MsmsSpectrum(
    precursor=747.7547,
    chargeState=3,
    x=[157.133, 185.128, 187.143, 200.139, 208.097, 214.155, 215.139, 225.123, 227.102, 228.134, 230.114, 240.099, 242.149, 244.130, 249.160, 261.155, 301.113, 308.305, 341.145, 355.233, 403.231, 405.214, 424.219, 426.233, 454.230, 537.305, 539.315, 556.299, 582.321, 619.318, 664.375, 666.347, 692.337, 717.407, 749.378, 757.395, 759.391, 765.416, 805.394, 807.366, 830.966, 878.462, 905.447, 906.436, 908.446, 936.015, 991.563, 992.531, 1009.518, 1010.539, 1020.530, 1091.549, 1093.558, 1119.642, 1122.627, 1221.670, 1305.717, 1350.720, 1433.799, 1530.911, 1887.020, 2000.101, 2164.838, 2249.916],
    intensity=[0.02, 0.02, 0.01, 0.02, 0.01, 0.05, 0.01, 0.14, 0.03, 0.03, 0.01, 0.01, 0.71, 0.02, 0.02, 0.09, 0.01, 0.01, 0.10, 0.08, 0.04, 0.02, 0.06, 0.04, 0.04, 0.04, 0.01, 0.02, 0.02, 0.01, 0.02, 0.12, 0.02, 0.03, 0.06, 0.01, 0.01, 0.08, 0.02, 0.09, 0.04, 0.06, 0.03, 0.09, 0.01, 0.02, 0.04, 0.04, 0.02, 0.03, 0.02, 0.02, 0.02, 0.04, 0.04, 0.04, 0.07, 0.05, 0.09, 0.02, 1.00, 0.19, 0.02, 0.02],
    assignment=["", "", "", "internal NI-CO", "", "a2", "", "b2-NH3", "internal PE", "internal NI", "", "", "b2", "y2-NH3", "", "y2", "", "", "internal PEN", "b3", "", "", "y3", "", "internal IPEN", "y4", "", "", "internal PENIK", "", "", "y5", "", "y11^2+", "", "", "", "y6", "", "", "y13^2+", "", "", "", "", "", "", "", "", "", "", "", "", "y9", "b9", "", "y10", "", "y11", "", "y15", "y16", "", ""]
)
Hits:
* LQIPENIKE(+57.02)QLIVELYNK (prob. 0.85)
PTMs: carbamidomethylation on E9; Bonds covered: 11 of 17; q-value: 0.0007; Taxon: Flavobacterium johnsoniae; Measured neutral mass: 2240.242 Da

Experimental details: The sample was prepared from Flavobacterium johnsoniae. Experimental condition: strain: CJ1827 (streptomycin-resistant derivative of ATCC 17061); material: cell lysate; medium: Casitone Yeast Extract (CYE); extract: anti-GFP co-immunoprecipitation after DSSO cross-linking. Protease used: trypsin. MS/MS acquired on Q Exactive Plus. Multiply charged fragments may be listed at their singly charged m/z, since the data were charge-deconvoluted.